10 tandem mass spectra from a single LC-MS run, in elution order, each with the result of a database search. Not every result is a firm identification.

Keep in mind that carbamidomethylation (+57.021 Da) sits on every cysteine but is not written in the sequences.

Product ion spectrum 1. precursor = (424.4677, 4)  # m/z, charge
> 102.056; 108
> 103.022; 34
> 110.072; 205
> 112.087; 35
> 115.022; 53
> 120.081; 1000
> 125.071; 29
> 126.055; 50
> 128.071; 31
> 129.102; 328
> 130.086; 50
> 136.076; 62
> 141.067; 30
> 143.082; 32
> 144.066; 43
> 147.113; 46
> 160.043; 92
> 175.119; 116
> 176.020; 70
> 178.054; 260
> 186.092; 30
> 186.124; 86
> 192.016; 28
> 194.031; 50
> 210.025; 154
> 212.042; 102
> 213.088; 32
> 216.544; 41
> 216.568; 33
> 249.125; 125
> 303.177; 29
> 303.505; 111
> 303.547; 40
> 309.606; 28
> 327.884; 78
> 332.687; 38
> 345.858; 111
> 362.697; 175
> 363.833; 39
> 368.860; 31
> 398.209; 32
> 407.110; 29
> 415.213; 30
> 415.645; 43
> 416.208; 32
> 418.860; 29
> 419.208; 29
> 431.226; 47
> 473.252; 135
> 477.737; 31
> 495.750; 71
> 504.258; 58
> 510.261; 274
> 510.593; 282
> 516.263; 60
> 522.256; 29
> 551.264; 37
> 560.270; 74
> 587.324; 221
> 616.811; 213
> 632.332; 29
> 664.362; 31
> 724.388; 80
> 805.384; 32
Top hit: FEGKLEEHHGNLQR as its M+1 isotope
Reliability: very high
Calculated mass: 1692.8332 Da
Precursor neutral mass: 1693.842 Da (M+1 peak)
Ions assigned: Imm-E (102.056), Imm-H (110.072), Imm-R-NH3 (112.087), Imm-F (120.081), y1 (175.119), internal GK (186.124), a2 (249.125), y2 (303.177), y6++ (362.697), y7++ (431.226), y12+++ (473.252), y8++ (495.750), y13+++ (516.263), y9-H2O++ (551.264), y9++ (560.270), y5 (587.324), y10++ (616.811), y6 (724.388)

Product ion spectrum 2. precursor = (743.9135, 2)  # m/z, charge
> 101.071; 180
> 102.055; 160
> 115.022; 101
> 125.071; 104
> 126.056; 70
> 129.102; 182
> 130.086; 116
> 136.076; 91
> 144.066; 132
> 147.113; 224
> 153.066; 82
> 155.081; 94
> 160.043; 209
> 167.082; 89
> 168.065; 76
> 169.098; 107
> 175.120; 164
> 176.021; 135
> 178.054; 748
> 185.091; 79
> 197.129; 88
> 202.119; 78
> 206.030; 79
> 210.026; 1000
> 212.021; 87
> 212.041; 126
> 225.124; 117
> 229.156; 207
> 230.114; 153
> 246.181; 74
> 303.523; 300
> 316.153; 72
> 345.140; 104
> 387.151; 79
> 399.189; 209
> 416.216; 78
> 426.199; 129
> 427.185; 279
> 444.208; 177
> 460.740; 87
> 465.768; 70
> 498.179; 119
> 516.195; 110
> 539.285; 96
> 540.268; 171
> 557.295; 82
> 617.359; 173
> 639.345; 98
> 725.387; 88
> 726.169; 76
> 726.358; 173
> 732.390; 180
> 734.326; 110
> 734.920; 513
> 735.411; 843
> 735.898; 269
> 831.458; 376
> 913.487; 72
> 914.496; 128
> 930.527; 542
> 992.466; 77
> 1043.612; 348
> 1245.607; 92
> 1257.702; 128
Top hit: QTDVIVVDKD(+14.02)NVK
Reliability: moderate
Competing matches: QTDVIVVDK(+14.02)DNVK (very low)
Positional isomers that this scan does not fully resolve.
Precursor neutral mass: 1485.812 Da
Ions assigned for the first candidate: a1 (101.071), y1-H2O (129.102), y1-NH3 (130.086), y1 (147.113), a2 (202.119), y2-NH3 (229.156), b2 (230.114), y2 (246.181), internal TDV (316.153), b3 (345.140), a4 (416.216), b4-H2O (426.199), b4-NH3 (427.185), b4 (444.208), y8++ (465.768), b5-H2O (539.285), b5-NH3 (540.268), b5 (557.295), y5 (617.359), y6 (732.390), y7 (831.458), y8 (930.527), y9 (1043.612), y11 (1257.702)

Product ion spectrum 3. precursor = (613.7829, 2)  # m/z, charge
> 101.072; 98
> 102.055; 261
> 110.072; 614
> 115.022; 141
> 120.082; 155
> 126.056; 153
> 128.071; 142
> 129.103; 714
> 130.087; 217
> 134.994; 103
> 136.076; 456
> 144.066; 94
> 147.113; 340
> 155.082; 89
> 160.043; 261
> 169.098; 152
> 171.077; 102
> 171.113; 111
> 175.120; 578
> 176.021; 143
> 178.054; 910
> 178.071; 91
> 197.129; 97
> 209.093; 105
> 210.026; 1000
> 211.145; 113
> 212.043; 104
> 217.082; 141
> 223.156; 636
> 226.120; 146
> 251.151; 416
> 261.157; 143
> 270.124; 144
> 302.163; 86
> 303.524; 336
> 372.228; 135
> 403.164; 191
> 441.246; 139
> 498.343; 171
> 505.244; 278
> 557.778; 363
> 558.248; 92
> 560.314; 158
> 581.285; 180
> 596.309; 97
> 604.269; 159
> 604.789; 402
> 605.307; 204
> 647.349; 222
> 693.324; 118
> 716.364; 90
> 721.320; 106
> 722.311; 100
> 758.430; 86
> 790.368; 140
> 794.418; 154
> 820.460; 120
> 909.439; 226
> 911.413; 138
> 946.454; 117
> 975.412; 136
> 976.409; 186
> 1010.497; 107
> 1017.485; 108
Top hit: HICFYPM(+15.99)NK as its M+1 isotope
Reliability: high
Calculated mass: 1224.5420 Da
Precursor neutral mass: 1225.551 Da (M+1 peak)
Ions assigned: Imm-H (110.072), Imm-F (120.082), y1-H2O (129.103), y1-NH3 (130.087), Imm-Y (136.076), y1 (147.113), a2 (223.156), b2 (251.151), y2 (261.157), y4-CH4SO (441.246), y4 (505.244), b4 (558.248), prec-CH4SO++ (581.285), prec-H2O++ (604.269), a5 (693.324), b5 (721.320), y7-CH4SO (911.413), y7 (975.412), y7 13C (976.409)

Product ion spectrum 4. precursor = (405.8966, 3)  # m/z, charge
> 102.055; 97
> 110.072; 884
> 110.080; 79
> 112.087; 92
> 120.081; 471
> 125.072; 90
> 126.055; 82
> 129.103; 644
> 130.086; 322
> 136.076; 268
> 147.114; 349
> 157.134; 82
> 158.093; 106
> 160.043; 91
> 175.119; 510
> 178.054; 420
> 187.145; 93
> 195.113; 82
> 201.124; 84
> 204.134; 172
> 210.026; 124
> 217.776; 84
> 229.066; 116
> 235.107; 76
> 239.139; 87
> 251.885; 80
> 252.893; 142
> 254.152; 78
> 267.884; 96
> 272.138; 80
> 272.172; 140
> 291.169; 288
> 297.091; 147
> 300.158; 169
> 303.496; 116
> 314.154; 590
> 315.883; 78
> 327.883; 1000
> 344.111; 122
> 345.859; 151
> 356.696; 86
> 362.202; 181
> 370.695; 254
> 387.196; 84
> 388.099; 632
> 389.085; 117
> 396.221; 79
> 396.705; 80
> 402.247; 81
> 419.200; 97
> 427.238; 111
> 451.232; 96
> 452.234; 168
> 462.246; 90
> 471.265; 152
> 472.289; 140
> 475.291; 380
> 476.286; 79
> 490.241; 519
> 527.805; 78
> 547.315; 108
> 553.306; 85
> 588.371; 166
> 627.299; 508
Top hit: RDFAHILSAGK as its M+1 isotope
Reliability: very high
Calculated mass: 1213.6568 Da
Precursor neutral mass: 1214.668 Da (M+1 peak)
Ions assigned: Imm-H (110.072), Imm-R-NH3 (112.087), Imm-F (120.081), y1-H2O (129.103), y1-NH3 (130.086), y1 (147.114), y2 (204.134), b2 (272.138), b5++ (314.154), y4 (362.202), b6++ (370.695), b3 (419.200), b7++ (427.238), b8-NH3++ (462.246), y5 (475.291), b4 (490.241), y6 (588.371), b5 (627.299)

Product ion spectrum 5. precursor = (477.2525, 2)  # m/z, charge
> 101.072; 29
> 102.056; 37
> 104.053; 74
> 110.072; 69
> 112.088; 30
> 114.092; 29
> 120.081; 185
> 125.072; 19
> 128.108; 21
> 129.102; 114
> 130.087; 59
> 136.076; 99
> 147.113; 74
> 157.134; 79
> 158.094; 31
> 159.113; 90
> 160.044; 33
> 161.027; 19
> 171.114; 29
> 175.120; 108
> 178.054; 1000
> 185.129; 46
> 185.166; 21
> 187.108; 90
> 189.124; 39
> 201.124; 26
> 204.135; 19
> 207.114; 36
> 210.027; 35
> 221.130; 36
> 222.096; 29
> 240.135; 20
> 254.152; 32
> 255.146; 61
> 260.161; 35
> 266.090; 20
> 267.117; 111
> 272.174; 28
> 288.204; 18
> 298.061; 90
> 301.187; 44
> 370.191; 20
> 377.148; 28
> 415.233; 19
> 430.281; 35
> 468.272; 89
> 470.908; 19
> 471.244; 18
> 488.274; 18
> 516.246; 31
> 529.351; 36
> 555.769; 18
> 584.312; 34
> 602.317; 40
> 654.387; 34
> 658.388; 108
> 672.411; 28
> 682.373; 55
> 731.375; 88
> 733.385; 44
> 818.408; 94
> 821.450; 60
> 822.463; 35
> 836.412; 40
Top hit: MYEVVGVR as its M+1 isotope
Reliability: high
Calculated mass: 951.4848 Da
Precursor neutral mass: 952.490 Da (M+1 peak)
Ions assigned: Imm-E (102.056), Imm-M (104.053), Imm-R-NH3 (112.088), Imm-Y (136.076), y1-NH3 (158.094), y1 (175.120), a2 (267.117), y4 (430.281), y5 (529.351), y6 (658.388), y7 (821.450)

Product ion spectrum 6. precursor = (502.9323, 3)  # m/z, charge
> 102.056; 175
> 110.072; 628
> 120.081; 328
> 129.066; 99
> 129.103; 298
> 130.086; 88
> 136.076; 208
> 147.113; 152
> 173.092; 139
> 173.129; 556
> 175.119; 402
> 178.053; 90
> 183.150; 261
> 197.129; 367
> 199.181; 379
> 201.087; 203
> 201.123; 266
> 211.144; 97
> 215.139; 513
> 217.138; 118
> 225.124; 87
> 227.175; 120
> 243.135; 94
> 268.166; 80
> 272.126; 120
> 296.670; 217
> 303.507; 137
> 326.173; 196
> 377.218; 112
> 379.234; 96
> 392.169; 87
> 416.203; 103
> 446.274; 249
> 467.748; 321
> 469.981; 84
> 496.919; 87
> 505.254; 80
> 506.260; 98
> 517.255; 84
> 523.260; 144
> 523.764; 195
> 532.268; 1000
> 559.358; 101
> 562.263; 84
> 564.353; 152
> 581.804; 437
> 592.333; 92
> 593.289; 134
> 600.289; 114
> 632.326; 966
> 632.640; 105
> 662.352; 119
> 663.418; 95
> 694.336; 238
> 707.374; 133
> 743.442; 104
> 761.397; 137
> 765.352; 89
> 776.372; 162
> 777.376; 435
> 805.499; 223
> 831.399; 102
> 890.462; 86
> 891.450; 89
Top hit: EITVENIDNFRR as its M+1 isotope
Reliability: very high
Calculated mass: 1504.7634 Da
Precursor neutral mass: 1505.775 Da (M+1 peak)
Ions assigned: a1 (102.056), Imm-F (120.081), y1 (175.119), a2 (215.139), b2-H2O (225.124), b2 (243.135), y4++ (296.670), b3-H2O (326.173), y7++ (467.748), prec-NH3+++ (496.919), y8-H2O++ (523.260), y8-H2O++ 13C (523.764), y8++ (532.268), y9++ (581.804), y4 (592.333), y10++ (632.326)

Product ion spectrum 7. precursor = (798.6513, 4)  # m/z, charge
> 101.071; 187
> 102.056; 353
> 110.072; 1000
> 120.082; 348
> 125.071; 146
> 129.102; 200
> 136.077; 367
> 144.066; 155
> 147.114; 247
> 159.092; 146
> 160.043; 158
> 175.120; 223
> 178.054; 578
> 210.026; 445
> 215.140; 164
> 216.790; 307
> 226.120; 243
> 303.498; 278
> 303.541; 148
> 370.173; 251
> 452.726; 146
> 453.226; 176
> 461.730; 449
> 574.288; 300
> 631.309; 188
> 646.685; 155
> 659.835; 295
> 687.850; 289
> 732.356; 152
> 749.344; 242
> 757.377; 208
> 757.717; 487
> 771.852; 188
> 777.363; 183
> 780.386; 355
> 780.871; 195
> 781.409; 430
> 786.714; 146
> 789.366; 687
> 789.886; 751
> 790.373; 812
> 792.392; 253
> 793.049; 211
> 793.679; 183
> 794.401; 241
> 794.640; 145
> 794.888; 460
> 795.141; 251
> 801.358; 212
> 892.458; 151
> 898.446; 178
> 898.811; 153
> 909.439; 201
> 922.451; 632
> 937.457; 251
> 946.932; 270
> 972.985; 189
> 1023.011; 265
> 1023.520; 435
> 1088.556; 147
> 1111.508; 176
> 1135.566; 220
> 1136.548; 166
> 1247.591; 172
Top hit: HTRPSQTNPQGGIIEQEAPIHVSNVMHVD
Reliability: high
Calculated mass: 3190.5578 Da
Precursor neutral mass: 3190.576 Da
Ions assigned: Imm-Q (101.071), Imm-E (102.056), Imm-H (110.072), y3 (370.173), b8-H2O++ (452.726), b8++ (461.730), b10++ (574.288), b12++ (631.309), y12++ (659.835), b13++ (687.850), y21+++ (757.377), y21+++ 13C (757.717), prec-NH3++++ (794.401), y7 (801.358), y16++ (909.439), b8 (922.451), b17++ (937.457), b18++ (972.985), y19++ (1023.011), y19++ 13C (1023.520), y21++ (1135.566)

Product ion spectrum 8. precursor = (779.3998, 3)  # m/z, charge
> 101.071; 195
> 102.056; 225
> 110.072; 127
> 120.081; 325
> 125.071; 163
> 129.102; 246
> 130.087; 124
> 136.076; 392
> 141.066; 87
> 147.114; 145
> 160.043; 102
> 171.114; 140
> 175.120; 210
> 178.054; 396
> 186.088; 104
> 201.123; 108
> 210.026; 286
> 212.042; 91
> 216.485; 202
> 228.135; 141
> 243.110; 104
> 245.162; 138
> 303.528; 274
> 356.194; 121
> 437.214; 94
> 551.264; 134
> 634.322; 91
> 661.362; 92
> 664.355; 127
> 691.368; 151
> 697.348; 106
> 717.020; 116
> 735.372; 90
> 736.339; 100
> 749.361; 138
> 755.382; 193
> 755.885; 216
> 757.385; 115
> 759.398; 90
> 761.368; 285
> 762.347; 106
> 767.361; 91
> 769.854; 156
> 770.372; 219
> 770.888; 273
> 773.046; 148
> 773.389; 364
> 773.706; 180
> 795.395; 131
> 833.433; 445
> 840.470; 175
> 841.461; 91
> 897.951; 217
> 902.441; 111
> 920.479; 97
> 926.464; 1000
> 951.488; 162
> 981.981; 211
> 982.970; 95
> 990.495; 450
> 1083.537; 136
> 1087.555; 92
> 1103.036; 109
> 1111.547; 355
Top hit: IGGQQGEGVESTDRIFSTALNR as its M+1 isotope
Reliability: high
Calculated mass: 2334.1564 Da
Precursor neutral mass: 2335.178 Da (M+1 peak)
Ions assigned: Imm-Q (101.071), Imm-E (102.056), Imm-F (120.081), b2 (171.114), y1 (175.120), b3 (228.135), internal GGQ (243.110), b4 (356.194), y6 (661.362), y13++ (755.382), y13++ 13C (755.885), prec-NH3+++ (773.389), y15++ (833.433), y16++ (897.951), y17++ (926.464), y18-NH3++ (981.981), y18++ (990.495), y21-NH3++ (1103.036), y21++ (1111.547)

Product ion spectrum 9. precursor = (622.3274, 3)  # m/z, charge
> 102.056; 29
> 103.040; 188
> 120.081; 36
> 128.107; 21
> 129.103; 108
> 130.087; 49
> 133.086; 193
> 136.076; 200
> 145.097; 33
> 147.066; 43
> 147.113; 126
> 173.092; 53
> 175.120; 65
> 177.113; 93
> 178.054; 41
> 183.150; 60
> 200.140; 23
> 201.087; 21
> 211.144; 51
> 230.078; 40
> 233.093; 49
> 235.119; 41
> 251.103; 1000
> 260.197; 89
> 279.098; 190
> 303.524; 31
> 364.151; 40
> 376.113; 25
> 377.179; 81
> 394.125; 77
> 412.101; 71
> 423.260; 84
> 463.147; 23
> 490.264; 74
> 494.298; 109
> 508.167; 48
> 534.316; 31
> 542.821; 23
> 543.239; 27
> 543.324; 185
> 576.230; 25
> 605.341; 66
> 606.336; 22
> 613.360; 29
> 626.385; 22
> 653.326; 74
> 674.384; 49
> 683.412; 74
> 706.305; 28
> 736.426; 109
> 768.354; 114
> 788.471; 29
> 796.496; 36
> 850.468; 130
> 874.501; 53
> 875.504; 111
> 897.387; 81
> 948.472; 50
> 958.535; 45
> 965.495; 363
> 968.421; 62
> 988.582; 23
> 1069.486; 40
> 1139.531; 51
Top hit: none found
Precursor neutral mass: 1863.960 Da

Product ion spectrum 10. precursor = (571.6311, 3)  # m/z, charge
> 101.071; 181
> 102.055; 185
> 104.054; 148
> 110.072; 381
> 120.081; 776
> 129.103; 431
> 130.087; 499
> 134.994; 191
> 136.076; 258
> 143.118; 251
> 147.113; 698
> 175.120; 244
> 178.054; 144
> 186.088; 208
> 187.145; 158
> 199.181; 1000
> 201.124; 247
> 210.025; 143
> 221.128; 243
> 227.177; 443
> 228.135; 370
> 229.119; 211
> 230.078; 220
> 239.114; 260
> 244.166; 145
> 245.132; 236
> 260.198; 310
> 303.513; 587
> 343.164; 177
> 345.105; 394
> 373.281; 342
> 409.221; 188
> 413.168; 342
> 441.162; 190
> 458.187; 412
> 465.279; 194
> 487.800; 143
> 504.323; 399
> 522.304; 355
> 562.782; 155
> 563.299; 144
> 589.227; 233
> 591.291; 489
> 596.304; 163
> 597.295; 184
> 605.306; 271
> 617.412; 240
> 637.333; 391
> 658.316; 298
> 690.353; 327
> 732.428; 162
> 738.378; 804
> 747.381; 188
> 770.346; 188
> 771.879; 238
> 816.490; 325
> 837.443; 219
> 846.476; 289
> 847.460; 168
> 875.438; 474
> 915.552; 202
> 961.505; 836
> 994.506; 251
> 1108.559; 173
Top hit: TRDAFVGQVTDLFSR as its M+1 isotope
Reliability: very high
Calculated mass: 1710.8689 Da
Precursor neutral mass: 1711.871 Da (M+1 peak)
Ions assigned: Imm-Q (101.071), Imm-F (120.081), y1 (175.120), y3 (409.221), y4 (522.304), a5 (563.299), b5 (591.291), y5 (637.333), b6 (690.353), y6 (738.378), b7 (747.381), y7 (837.443), b8 (875.438)

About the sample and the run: The analysed material came from Cohnella sp. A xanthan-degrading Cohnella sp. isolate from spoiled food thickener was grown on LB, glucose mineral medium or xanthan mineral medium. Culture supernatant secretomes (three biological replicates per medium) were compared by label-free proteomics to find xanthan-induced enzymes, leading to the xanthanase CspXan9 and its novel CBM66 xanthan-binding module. The sample: strain: 56 VKM B-36720; genome: JAZDQE000000000; material: culture supernatant (secretome); extract: in-gel tryptic digest. The sample was digested using trypsin. Run on Q Exactive HF, fragmented with HCD.